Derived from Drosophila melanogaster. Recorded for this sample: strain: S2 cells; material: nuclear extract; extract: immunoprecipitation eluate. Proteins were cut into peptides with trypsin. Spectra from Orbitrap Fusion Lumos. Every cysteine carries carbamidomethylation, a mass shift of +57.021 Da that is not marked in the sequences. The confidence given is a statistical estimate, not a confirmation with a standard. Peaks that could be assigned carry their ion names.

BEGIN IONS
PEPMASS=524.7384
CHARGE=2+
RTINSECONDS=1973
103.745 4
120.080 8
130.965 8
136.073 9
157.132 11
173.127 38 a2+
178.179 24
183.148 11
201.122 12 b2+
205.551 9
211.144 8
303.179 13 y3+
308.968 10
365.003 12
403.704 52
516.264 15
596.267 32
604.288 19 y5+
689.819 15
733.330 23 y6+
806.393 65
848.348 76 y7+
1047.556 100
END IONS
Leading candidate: SLDEWDAGR
How sure: 99%
Modifications: none; Molecular formula: C44H65N13O17; Monoisotopic mass: 1047.4621 Da; Mass error: +0.1 ppm; Bond coverage: 4 of 8; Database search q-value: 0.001; Organism: Drosophila melanogaster; Residues the ladder does not order: S1-L2, W5-D6, A7-R9